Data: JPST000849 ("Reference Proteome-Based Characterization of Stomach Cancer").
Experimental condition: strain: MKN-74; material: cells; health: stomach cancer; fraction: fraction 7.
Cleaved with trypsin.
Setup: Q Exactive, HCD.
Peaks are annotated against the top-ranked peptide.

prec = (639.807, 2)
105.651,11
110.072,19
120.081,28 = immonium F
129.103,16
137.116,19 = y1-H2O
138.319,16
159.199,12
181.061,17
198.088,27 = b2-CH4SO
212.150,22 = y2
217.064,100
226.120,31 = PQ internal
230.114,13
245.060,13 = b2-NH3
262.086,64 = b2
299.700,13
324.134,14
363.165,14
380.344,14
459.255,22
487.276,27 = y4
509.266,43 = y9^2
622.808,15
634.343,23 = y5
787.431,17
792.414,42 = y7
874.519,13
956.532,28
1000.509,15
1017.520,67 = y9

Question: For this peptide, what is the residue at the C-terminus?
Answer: The residue is lysine (K).

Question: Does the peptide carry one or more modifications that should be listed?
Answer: Yes, record oxidation on M1 and a heavy SILAC label on K11.

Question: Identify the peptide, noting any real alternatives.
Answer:
1. M(ox)NPQSAFFQGK(+8) - high, 99%

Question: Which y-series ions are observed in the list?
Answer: y2, y4, y5, y7 and y9.